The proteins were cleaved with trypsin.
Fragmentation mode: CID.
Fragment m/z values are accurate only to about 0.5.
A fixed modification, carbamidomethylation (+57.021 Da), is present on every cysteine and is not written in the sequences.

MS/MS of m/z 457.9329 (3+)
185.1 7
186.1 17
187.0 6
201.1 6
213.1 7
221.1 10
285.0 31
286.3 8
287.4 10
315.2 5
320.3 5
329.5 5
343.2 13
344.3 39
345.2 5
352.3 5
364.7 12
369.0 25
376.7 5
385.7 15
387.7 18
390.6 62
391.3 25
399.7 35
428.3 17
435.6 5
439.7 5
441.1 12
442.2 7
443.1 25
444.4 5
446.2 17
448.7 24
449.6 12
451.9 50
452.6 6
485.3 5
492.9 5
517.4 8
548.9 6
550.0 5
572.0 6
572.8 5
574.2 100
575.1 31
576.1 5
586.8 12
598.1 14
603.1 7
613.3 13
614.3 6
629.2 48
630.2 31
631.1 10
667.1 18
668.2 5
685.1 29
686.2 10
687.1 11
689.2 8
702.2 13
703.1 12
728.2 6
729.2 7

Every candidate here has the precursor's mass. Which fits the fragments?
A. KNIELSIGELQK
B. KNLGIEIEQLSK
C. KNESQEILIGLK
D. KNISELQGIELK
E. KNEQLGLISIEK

A
Matched fragment ions of the b and y series: 16 for A, 2 for B, 3 for C, 9 for D and 5 for E.

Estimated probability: 0.99
Assigned peaks: 574.2 = y5, 390.6 = b7-H2O++, 451.9 = prec-H2O+++, 344.3 = y6++, 399.7 = b7++, 575.1 = y5 isotope, 685.1 = b6, 387.7 = y7++, 428.3 = b8++, 598.1 = b5, 613.3 = b11++ or y11-H2O++, 343.2 = b6++, 687.1 = y6, 686.2 = b6 isotope